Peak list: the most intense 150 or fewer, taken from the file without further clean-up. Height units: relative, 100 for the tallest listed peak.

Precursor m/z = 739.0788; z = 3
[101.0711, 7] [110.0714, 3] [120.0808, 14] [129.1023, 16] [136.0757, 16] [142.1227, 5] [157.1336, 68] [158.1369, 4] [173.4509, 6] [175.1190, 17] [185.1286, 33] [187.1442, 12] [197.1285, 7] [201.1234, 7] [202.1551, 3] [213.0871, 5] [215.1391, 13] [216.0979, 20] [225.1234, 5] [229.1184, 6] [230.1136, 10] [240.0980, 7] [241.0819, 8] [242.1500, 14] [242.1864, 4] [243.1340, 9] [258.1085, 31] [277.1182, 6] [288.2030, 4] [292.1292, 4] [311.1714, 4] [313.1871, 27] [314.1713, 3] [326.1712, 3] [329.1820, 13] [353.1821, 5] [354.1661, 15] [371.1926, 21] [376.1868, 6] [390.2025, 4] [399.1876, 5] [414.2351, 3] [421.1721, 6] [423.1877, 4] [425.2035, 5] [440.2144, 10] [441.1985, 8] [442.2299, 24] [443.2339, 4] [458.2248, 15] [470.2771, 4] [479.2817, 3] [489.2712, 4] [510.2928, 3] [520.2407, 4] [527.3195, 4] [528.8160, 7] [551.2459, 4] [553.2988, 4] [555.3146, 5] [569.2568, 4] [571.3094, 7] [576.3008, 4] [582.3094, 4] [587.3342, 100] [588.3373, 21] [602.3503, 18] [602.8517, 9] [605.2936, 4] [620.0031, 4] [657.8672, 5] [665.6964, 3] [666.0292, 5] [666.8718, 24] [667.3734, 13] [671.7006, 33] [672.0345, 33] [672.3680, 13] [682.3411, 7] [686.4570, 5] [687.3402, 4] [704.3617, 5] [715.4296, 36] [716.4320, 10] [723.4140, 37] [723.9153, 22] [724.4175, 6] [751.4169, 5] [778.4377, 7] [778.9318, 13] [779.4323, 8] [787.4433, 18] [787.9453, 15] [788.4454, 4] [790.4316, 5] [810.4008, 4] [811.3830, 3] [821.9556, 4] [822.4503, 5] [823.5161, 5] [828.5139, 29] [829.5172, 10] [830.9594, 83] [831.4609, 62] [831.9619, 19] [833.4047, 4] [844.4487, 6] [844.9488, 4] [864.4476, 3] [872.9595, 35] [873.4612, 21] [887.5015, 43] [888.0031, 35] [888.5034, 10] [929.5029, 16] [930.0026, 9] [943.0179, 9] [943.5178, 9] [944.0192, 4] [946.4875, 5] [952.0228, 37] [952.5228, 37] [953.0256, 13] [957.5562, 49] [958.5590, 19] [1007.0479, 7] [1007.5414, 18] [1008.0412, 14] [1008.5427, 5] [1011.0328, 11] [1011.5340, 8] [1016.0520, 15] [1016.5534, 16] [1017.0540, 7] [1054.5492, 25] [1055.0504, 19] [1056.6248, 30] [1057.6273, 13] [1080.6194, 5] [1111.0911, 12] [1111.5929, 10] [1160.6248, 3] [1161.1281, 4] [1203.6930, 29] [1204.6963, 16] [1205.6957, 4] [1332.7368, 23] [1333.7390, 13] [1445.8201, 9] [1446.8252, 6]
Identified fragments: 101.0711 Imm-Q | 120.0808 Imm-F | 157.1336 a2 | 158.1369 a2 isotope | 175.1190 y1 | 185.1286 b2 | 201.1234 int. LS | 215.1391 int. EL-CO | 216.0979 int. SQ | 225.1234 int. EL-H2O | 229.1184 int. VE | 230.1136 int. QE-CO | 240.0980 int. QE-H2O | 242.1500 int. LQ | 242.1864 int. LK | 243.1340 int. EL | 258.1085 int. QE | 277.1182 int. EF | 288.2030 y2 | 311.1714 int. LSQ-H2O | 313.1871 b3 | 329.1820 int. LSQ | 353.1821 int. LQE-H2O | 371.1926 int. LQE | 376.1868 int. EFV | 390.2025 int. LEF | 414.2351 a4 | 425.2035 b4-NH3 | 442.2299 b4 | 443.2339 b4 isotope | 458.2248 int. QELS | 470.2771 y8-H2O++ | 479.2817 y8++ | 489.2712 int. LEFV | 527.3195 a5 | 528.8160 y9++ | 555.3146 b5 | 587.3342 y5 | 588.3373 y5 isotope | 602.3503 y10++ | 602.8517 y10++ isotope | 657.8672 y11-H2O++ | 666.8718 y11++ | 667.3734 y11++ isotope | 715.4296 y6 | 716.4320 y6 isotope | 723.4140 y12++ | 723.9153 y12++ isotope | 724.4175 y12++ 2nd isotope | 778.4377 y13-H2O++ | 778.9318 y13-NH3++ | 779.4323 y13-NH3++ isotope | 787.4433 y13++ | 787.9453 y13++ isotope | 788.4454 y13++ 2nd isotope | 821.9556 y14-H2O++ | 822.4503 y14-NH3++ | 828.5139 y7 | 829.5172 y7 isotope | 830.9594 y14++ | 831.4609 y14++ isotope | 831.9619 y14++ 2nd isotope | 887.5015 y15++ | 888.0031 y15++ isotope | 888.5034 y15++ 2nd isotope | 943.0179 y16-H2O++ | 943.5178 y16-H2O++ isotope | 944.0192 y16-H2O++ 2nd isotope | 952.0228 y16++ | 952.5228 y16++ isotope | 953.0256 y16++ 2nd isotope | 957.5562 y8 | 958.5590 y8 isotope | 1007.0479 y17-H2O++ | 1007.5414 y17-NH3++ | 1008.0412 y17-NH3++ isotope | 1008.5427 y17-NH3++ 2nd isotope | 1016.0520 y17++ | 1016.5534 y17++ isotope | 1017.0540 y17++ 2nd isotope | 1056.6248 y9 | 1057.6273 y9 isotope | 1203.6930 y10 | 1204.6963 y10 isotope | 1205.6957 y10 2nd isotope | 1332.7368 y11 | 1333.7390 y11 isotope | 1445.8201 y12 | 1446.8252 y12 isotope
Call: ALQELSQLEFVELKPAMIR
Confidence in the match: 99%
Modifications: none
Formula: C100H167N25O29S
Calculated monoisotopic mass: 2214.2082 Da
Precursor mass error: +2.9 ppm
From protein: Homoserine dehydrogenase (hom, A0AA86AKZ4)
Residues: 402-420
Species: Sulfurospirillum multivorans
Stretches of unproven order: A1-L2, P15-M17

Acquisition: Species listed for the study: Sulfurospirillum multivorans and Sulfurospirillum cavolei NBRC 109482. For digestion, trypsin was used. Fragment spectra were generated by HCD and measured on Orbitrap Fusion.